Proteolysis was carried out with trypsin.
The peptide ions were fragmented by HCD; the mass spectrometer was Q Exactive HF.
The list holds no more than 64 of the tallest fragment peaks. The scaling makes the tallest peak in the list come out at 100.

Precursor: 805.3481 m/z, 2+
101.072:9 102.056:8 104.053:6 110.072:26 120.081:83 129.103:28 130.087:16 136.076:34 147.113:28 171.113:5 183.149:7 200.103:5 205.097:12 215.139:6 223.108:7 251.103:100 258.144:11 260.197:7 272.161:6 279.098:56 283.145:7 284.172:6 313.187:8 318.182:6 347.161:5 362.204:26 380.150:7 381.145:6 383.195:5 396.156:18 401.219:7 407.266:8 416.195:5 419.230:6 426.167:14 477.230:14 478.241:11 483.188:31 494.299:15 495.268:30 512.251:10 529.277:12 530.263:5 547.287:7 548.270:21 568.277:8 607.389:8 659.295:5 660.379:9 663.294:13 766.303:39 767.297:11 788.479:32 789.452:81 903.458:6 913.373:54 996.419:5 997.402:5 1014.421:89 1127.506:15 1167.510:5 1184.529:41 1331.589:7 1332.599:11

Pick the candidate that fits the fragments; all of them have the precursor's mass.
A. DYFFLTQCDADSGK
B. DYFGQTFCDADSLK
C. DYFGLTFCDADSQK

Selected: C, DYFGLTFCDADSQK. Matching b and y ions: 6 for A, 8 for B and 14 for C.

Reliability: 99%
Peaks accounted for:
147.113  y1
362.204  y3
477.230  y4
548.270  y5
663.294  y6
766.303  y7
913.373  y8
1014.421  y9
1127.506  y10
1184.529  y11
1331.589  y12
279.098  b2
426.167  b3
483.188  b4
129.103  y1-18
130.087  y1-17
258.144  y2-17
996.419  y9-18
997.402  y9-17
1167.510  y11-17
251.103  a2
171.113  internal GL
205.097  internal FG
215.139  internal LT
272.161  internal GLT
318.182  internal FGL
419.230  internal FGLT
101.072  immonium Q
120.081  immonium F
136.076  immonium Y
1332.599  y12 iso1